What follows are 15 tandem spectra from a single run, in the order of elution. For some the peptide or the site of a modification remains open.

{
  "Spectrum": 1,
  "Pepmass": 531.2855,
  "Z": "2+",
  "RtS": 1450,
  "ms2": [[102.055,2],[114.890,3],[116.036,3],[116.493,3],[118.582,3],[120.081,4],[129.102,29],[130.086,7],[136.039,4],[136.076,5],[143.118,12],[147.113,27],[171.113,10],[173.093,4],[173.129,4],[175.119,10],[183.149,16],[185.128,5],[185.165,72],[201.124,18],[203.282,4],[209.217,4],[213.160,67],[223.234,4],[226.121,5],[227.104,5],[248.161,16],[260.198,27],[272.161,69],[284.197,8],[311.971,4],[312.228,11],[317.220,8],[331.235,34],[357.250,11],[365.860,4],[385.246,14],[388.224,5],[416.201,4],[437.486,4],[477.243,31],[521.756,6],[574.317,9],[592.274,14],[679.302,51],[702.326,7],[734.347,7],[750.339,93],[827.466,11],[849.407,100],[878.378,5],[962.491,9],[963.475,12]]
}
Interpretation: VLVASDSASGR, confident, 99%
Identified fragments:
| m/z | ion |
|---|---|
| 849.41 | y9+ |
| 750.34 | y8+ |
| 185.17 | a2+ |
| 213.16 | b2+ |
| 679.30 | y7+ |
| 477.24 | y5+ |
| 592.27 | y6+ |
| 143.12 | int(VA-CO) |
| 312.23 | b3+ |
| 171.11 | int(VA) |
| 175.12 | y1+ |
| 962.49 | y10+ |
| 284.20 | int(LVA) |
| 416.20 | y9-H2O++ |

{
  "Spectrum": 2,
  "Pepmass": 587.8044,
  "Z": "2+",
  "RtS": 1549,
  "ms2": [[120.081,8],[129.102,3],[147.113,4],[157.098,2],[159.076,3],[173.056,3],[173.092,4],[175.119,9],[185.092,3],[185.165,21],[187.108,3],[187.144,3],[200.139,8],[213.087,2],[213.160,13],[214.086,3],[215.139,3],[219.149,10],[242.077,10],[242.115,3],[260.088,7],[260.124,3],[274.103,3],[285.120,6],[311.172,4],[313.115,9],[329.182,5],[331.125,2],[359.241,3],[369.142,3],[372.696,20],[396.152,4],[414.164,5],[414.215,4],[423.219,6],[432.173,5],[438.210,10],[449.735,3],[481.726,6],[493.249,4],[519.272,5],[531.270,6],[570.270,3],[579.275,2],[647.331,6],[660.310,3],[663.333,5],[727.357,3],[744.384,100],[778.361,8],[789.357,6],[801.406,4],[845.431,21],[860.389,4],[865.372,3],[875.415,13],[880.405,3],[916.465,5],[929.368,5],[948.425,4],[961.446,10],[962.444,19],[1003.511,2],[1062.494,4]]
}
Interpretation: LVSPDTNDSVK, confident, 99%
Identified fragments:
| m/z | ion |
|---|---|
| 185.17 | a2+ |
| 962.44 | y9+ |
| 213.16 | b2+ |
| 875.42 | y8+ |
| 438.21 | y8++ |
| 313.12 | int(DTN-H2O) |
| 778.36 | y7+ |
| 481.73 | y9++ |
| 663.33 | y6+ |
| 147.11 | y1+ |
| 727.36 | b7+ |
| 129.10 | y1-H2O+ |
| 331.13 | int(DTN) |

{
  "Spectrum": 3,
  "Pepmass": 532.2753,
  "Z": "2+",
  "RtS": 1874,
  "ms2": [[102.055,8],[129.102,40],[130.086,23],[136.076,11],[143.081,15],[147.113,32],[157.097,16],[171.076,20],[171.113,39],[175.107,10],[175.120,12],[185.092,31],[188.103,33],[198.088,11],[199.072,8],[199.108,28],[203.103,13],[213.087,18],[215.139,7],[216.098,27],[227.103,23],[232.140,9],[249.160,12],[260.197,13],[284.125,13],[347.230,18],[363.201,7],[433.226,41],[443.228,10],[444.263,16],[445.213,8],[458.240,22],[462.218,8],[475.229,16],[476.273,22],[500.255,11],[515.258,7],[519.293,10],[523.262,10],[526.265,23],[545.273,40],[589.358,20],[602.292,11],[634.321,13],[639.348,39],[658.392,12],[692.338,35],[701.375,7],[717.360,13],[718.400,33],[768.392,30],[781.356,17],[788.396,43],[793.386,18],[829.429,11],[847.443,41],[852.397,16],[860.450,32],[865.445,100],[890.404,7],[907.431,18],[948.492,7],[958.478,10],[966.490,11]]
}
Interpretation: NTEEIESLK via the M+1 peak, confident, 99%
Identified fragments:
| m/z | ion |
|---|---|
| 847.44 | y7+ |
| 129.10 | y1-H2O+ |
| 188.10 | a2+ |
| 718.40 | y6+ |
| 147.11 | y1+ |
| 216.10 | b2+ |
| 130.09 | y1-NH3+ |
| 476.27 | y4+ |
| 589.36 | y5+ |
| 347.23 | y3+ |
| 260.20 | y2+ |
| 829.43 | y7-H2O+ |
| 198.09 | b2-H2O+ |
| 523.26 | precursor-NH3++ |
| 102.06 | immonium E |
| 199.07 | b2-NH3+ |
| 948.49 | y8+ |
| 701.38 | y6-NH3+ |

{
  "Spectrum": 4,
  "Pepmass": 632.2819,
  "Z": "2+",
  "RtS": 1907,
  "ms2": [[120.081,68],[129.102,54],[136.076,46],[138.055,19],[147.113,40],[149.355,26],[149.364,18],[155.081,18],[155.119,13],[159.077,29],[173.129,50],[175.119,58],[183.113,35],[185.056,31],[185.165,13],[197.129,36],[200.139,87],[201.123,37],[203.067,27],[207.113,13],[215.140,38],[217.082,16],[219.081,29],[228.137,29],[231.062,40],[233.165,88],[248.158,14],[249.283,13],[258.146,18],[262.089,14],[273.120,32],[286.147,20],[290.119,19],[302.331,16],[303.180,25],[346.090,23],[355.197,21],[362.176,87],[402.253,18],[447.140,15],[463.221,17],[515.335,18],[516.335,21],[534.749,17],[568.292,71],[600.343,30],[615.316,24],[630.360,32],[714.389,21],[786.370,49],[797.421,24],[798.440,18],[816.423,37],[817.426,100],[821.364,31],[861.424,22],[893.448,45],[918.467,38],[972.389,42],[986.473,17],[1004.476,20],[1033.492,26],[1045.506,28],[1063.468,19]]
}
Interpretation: DDDTGEDLVQR via the M+1 peak, confident, 99%
Identified fragments:
| m/z | ion |
|---|---|
| 817.43 | y7+ 13C |
| 175.12 | y1+ |
| 231.06 | b2+ |
| 816.42 | y7+ |
| 630.36 | y5+ |
| 203.07 | a2+ |
| 303.18 | y2+ |
| 346.09 | b3+ |
| 516.34 | y4+ 13C |
| 286.15 | y2-NH3+ |
| 515.34 | y4+ |
| 402.25 | y3+ |
| 447.14 | b4+ |

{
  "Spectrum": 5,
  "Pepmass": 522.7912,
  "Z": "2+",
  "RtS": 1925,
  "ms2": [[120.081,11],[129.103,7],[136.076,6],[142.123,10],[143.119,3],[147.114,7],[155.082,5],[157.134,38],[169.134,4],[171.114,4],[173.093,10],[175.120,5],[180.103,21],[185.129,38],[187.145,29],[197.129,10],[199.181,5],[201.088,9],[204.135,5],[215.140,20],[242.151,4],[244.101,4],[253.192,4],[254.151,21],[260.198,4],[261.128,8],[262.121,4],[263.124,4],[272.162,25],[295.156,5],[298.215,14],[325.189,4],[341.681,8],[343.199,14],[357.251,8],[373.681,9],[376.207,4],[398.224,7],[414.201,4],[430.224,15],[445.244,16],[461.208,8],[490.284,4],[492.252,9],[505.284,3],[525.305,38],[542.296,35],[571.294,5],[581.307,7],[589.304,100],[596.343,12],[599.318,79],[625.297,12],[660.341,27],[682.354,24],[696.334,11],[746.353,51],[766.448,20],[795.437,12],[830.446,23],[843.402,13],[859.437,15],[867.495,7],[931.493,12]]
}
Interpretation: ISALAPPTM[Oxidation]K, probable, 95%
Identified fragments:
| m/z | ion |
|---|---|
| 589.30 | y5+ |
| 525.31 | y5-CH4SO+ |
| 660.34 | y6+ |
| 272.16 | b3+ |
| 254.15 | b3-H2O+ |
| 343.20 | int(SALA) |
| 931.49 | y9+ |
| 596.34 | y6-CH4SO+ |
| 492.25 | y4+ |
| 129.10 | y1-H2O+ |
| 867.50 | y9-CH4SO+ |
| 147.11 | y1+ |
| 295.16 | y5++ |
| 571.29 | y5-H2O+ |

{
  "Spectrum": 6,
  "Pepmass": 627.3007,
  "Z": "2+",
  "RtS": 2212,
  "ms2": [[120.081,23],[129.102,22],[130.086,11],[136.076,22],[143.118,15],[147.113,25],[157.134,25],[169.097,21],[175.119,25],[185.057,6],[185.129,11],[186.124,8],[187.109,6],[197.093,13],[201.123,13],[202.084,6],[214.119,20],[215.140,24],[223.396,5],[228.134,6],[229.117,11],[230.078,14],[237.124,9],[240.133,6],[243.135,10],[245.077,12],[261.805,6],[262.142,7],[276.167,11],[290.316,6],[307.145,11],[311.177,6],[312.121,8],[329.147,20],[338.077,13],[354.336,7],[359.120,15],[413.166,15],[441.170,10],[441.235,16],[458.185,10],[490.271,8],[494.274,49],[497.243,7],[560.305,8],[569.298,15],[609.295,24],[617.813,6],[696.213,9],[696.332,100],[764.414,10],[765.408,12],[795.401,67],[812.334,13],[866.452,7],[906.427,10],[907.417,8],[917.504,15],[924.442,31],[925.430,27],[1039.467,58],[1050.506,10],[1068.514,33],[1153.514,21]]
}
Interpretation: VNDEVSDAFTR via the M+1 peak, confident, 99%
Identified fragments:
| m/z | ion |
|---|---|
| 696.33 | y6+ |
| 795.40 | y7+ |
| 1039.47 | y9+ |
| 494.27 | y4+ |
| 924.44 | y8+ |
| 175.12 | y1+ |
| 609.30 | y5+ |
| 120.08 | immonium F |
| 169.10 | int(VS-H2O) |
| 1153.51 | y10+ |
| 214.12 | b2+ |
| 329.15 | b3+ |
| 359.12 | int(NDE) |
| 230.08 | int(ND) |
| 197.09 | b2-NH3+ |
| 201.12 | int(EV-CO) |
| 245.08 | int(DE) |
| 276.17 | y2+ |
| 229.12 | int(EV) |
| 458.19 | b4+ |
| 906.43 | y8-H2O+ |
| 312.12 | b3-NH3+ |
| 186.12 | a2+ |
| 907.42 | y8-NH3+ |
| 187.11 | int(VS) |
| 202.08 | int(ND-CO) |

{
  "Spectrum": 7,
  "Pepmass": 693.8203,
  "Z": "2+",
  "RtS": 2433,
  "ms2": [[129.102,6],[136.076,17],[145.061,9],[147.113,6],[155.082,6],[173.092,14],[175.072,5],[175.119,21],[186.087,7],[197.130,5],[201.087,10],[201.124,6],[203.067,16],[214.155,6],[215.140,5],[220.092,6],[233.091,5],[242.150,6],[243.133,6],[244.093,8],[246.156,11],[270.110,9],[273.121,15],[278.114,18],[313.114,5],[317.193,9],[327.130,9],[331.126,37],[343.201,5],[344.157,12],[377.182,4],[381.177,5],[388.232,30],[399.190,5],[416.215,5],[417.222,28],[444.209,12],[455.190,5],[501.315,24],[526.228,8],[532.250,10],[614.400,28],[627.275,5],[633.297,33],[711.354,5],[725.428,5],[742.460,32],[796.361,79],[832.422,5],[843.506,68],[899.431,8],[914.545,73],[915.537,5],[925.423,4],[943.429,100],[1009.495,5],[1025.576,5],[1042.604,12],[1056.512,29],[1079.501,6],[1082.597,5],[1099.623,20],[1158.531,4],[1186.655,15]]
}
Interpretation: SN[Deamidated]QLFYTDANGR, confident, 98%
Identified fragments:
| m/z | ion |
|---|---|
| 943.43 | y8+ |
| 796.36 | y7+ |
| 331.13 | b3+ |
| 633.30 | y6+ |
| 1056.51 | y9+ |
| 417.22 | y4+ |
| 175.12 | y1+ |
| 136.08 | immonium Y |
| 203.07 | b2+ |
| 444.21 | b4+ |
| 532.25 | y5+ |
| 244.09 | int(N[Deamidated]Q) |
| 186.09 | int(AN) |
| 214.16 | int(QL-CO) |
| 242.15 | int(QL) |
| 416.22 | a4+ |
| 313.11 | b3-H2O+ |
| 175.07 | a2+ |
| 925.42 | y8-H2O+ |

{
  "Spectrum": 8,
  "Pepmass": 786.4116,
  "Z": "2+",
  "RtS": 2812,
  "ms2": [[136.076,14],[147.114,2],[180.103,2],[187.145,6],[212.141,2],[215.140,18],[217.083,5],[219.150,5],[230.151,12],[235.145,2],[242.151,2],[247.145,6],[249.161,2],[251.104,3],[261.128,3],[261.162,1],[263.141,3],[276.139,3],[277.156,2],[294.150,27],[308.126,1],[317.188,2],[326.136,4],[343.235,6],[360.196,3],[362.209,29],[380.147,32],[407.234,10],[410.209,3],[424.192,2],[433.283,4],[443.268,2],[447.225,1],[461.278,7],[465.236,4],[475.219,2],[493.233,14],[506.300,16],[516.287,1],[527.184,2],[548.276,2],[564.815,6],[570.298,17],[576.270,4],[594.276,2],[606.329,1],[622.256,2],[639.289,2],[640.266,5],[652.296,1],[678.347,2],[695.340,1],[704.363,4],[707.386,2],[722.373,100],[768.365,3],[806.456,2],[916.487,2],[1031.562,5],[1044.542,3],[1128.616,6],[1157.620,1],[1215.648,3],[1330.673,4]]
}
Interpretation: IQDSPPQVSFIGQR, probable, 90%
Identified fragments:
| m/z | ion |
|---|---|
| 1128.62 | y10+ |
| 564.82 | y10++ |
| 1031.56 | y9+ |
| 1330.67 | y12+ |
| 1215.65 | y11+ |
| 360.20 | y3+ |
| 707.39 | y6+ |
| 916.49 | y8-H2O+ |
| 242.15 | b2+ |
| 806.46 | y7+ |
| 516.29 | y9++ |

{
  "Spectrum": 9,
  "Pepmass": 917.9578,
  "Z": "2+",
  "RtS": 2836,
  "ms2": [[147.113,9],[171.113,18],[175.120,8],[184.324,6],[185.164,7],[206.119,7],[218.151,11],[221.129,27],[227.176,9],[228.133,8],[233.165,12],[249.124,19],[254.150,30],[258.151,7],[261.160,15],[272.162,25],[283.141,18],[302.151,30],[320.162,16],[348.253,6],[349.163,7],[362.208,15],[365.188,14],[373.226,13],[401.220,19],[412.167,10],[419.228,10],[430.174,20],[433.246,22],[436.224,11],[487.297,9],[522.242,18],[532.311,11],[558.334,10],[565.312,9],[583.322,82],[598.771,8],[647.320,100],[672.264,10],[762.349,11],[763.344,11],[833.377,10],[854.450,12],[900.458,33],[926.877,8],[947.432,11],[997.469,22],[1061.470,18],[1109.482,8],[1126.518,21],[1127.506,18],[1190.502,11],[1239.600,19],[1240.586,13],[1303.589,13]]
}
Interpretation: VATFLLENNAN[Deamidated]PNAM[Oxidation]AK, confident, 98%
Identified fragments:
| m/z | ion |
|---|---|
| 647.32 | y6+ |
| 583.32 | y6-CH4SO+ |
| 302.15 | int(ATF-H2O) |
| 254.15 | b3-H2O+ |
| 272.16 | b3+ |
| 997.47 | y10-CH4SO+ |
| 433.25 | int(ATFL) |
| 1126.52 | y11-CH4SO+ |
| 430.17 | int(PNAM[Oxidation]) |
| 401.22 | b4-H2O+ |
| 1239.60 | y12-CH4SO+ |
| 1061.47 | y10+ |
| 283.14 | int(PNA) |
| 171.11 | b2+ |
| 320.16 | int(ATF) |
| 362.21 | int(TFL) |
| 365.19 | y3+ |
| 1303.59 | y12+ |
| 947.43 | y9+ |
| 436.22 | y4+ |
| 1190.50 | y11+ |
| 762.35 | y7+ |
| 532.31 | b5+ |
| 218.15 | y2+ |
| 419.23 | b4+ |
| 833.38 | y8+ |
| 147.11 | y1+ |

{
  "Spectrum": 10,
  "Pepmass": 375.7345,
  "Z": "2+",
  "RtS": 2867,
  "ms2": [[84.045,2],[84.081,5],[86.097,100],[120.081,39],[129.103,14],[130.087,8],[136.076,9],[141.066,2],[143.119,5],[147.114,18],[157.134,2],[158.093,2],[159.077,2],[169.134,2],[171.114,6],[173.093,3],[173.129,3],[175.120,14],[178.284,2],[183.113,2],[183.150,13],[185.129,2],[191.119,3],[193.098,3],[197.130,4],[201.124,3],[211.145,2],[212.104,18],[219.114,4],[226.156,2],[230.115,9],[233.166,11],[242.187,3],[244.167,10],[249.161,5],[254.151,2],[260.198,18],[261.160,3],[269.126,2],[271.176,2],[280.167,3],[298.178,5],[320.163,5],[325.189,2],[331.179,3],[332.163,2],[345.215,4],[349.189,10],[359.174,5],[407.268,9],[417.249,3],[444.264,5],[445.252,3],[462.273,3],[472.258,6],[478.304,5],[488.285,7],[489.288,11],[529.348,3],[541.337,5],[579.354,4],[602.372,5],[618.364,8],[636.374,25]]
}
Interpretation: LGTALFK via the M+1 peak, likely, 80% / LGTAFLK via the M+1 peak, unlikely, 20%
The peaks leave doubt about the order of one residue pair.
Identified fragments (top candidate):
| m/z | ion |
|---|---|
| 86.10 | immonium L/I |
| 120.08 | immonium F |
| 636.37 | y6+ |
| 147.11 | y1+ |
| 212.10 | int(GTA-H2O) |
| 129.10 | y1-H2O+ |
| 233.17 | int(LF-CO) |
| 244.17 | a3+ |
| 230.12 | int(GTA) |
| 407.27 | y3+ |
| 130.09 | y1-NH3+ |
| 618.36 | y6-H2O+ |
| 171.11 | b2+ |
| 84.08 | immonium K-NH3 |
| 143.12 | a2+ |
| 478.30 | y4+ |
| 579.35 | y5+ |
| 261.16 | int(LF) |
| 173.09 | int(TA) |
| 325.19 | b4-H2O+ |
| 157.13 | int(AL-CO) |
| 185.13 | int(AL) |
| 254.15 | b3-H2O+ |
| 159.08 | int(GT) |
| 141.07 | int(GT-H2O) |

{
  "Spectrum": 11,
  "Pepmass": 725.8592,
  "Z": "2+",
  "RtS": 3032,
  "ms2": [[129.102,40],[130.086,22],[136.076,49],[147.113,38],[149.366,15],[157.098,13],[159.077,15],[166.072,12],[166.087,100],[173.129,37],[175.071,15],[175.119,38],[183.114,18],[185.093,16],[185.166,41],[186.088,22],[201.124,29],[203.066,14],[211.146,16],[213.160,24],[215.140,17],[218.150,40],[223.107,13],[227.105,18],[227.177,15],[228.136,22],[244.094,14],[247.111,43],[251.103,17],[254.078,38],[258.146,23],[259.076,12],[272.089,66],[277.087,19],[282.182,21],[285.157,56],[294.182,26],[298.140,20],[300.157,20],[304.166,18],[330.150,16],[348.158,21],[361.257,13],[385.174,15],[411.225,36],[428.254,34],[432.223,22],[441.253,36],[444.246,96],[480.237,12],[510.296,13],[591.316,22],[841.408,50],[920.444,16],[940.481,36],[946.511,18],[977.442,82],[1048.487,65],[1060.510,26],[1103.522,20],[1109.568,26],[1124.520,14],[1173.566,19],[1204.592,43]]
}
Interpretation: VM[Oxidation]TYVSYFPEAK, confident, 99%
Identified fragments:
| m/z | ion |
|---|---|
| 444.25 | y4+ |
| 841.41 | y7+ |
| 136.08 | immonium Y |
| 247.11 | b2+ |
| 1204.59 | y10+ |
| 218.15 | y2+ |
| 129.10 | y1-H2O+ |
| 147.11 | y1+ |
| 940.48 | y8+ |
| 201.12 | y2-NH3+ |
| 130.09 | y1-NH3+ |
| 591.32 | y5+ |
| 348.16 | b3+ |
| 298.14 | int(PEA) |
| 183.11 | b2-CH4SO+ |
| 330.15 | b3-H2O+ |

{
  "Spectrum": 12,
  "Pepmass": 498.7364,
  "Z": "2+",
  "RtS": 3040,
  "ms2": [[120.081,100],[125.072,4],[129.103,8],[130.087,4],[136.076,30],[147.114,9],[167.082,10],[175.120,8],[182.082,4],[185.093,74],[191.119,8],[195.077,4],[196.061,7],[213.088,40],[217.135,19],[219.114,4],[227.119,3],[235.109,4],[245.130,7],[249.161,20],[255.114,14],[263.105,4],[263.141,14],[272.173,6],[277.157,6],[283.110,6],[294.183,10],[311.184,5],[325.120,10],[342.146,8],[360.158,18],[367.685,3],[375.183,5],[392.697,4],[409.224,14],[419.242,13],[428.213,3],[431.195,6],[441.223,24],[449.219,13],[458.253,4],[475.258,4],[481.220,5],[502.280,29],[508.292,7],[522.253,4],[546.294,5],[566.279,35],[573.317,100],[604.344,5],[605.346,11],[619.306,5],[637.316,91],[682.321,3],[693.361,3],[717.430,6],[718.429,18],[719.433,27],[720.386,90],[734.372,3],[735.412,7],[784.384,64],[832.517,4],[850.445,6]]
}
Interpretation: DPFAM[Oxidation]RPF, confident, 99%
Identified fragments:
| m/z | ion |
|---|---|
| 573.32 | y5-CH4SO+ |
| 120.08 | immonium F |
| 637.32 | y5+ |
| 720.39 | y6-CH4SO+ |
| 185.09 | a2+ |
| 784.38 | y6+ |
| 213.09 | b2+ |
| 566.28 | y4+ |
| 502.28 | y4-CH4SO+ |
| 441.22 | y7++ |
| 360.16 | b3+ |
| 263.14 | y2+ |
| 409.22 | y7-CH4SO++ |
| 419.24 | y3+ |
| 191.12 | int(FA-CO) |
| 342.15 | b3-H2O+ |
| 245.13 | y2-H2O+ |
| 431.20 | b4+ |
| 619.31 | int(PFAM[Oxidation]R) |
| 375.18 | int(AM[Oxidation]R) |
| 195.08 | b2-H2O+ |
| 219.11 | int(FA) |
| 392.70 | y6++ |
| 522.25 | int(FAM[Oxidation]R) |

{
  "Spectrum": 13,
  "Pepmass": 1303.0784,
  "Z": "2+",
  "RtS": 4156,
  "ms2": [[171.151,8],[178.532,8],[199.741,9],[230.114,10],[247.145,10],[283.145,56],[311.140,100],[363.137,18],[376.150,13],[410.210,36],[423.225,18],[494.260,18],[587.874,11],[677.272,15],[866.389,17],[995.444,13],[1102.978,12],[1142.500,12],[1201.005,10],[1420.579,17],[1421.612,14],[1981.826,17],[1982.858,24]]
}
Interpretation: YFVVNPN[Deamidated]YSVDYFENEEAFEK via the M+1 peak, likely, 80% / YFVVN[Deamidated]PNYSVDYFENEEAFEK via the M+1 peak, unlikely, 5%
Identified fragments (top candidate):
| m/z | ion |
|---|---|
| 311.14 | b2+ |
| 283.15 | a2+ |
| 410.21 | b3+ |
| 494.26 | y4+ |
| 423.23 | y3+ |
| 1981.83 | b16+ |
| 866.39 | y7+ |
| 1420.58 | y11+ |
| 376.15 | int(PN[Deamidated]Y) |
| 995.44 | y8+ |
| 1142.50 | y9+ |
| 247.15 | int(FV) |

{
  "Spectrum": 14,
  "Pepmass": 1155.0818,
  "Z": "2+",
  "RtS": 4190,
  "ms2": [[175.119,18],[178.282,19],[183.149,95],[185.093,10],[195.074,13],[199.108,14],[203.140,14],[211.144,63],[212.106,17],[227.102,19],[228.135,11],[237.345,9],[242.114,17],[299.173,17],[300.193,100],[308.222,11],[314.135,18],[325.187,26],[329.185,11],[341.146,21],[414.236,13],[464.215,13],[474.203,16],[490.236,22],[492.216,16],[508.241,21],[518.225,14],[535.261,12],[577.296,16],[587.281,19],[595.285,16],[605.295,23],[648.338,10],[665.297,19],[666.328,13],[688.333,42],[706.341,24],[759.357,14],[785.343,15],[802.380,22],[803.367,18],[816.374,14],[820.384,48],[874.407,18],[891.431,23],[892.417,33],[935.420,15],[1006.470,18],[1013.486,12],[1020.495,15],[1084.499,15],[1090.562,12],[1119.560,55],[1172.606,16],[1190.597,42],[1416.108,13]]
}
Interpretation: AINPESGFFGVAPGSSYLTNPIA, probable, 90%
Identified fragments:
| m/z | ion |
|---|---|
| 300.19 | y3+ |
| 1119.56 | b11+ |
| 1190.60 | b12+ |
| 325.19 | int(INP) |
| 605.30 | int(PGSSYL) |
| 341.15 | int(NPE) |
| 508.24 | b5-NH3+ |
| 665.30 | int(PESGFF) |
| 314.14 | int(PES) |
| 242.11 | int(PGS) |
| 299.17 | b3+ |
| 1172.61 | y12-H2O+ |
| 1020.50 | b10+ |
| 518.23 | int(PESGF) |
| 816.37 | b8+ |
| 203.14 | y2+ |
| 414.24 | y4+ |
| 329.19 | int(LTN) |
| 228.14 | int(GVA) |

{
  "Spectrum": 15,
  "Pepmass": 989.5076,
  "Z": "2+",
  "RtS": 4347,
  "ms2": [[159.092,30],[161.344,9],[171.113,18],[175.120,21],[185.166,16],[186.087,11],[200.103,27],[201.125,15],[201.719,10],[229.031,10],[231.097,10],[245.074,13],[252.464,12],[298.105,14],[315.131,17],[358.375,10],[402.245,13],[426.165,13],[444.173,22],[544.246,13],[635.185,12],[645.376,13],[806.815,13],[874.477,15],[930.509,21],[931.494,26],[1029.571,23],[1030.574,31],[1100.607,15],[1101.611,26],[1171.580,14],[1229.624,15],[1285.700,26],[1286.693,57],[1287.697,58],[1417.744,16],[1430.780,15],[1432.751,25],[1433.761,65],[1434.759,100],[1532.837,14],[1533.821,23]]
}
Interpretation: EDAQVFGQAVNTALENLR via the M+3 peak, probable, 95%
Identified fragments:
| m/z | ion |
|---|---|
| 1434.76 | y13+ 13C2 |
| 1433.76 | y13+ 13C |
| 1287.70 | y12+ 13C2 |
| 1286.69 | y12+ 13C |
| 1030.57 | y9+ 13C |
| 1285.70 | y12+ |
| 1101.61 | y10+ 13C |
| 1432.75 | y13+ |
| 1029.57 | y9+ |
| 444.17 | b4+ |
| 930.51 | y8+ |
| 175.12 | y1+ |
| 315.13 | int(DAQ) |
| 1100.61 | y10+ |
| 298.11 | b3-H2O+ |
| 245.07 | b2+ |
| 426.17 | b4-H2O+ |
| 402.25 | y3+ |

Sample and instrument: The digestion used trypsin. The instrument in this experiment was Orbitrap Fusion Lumos.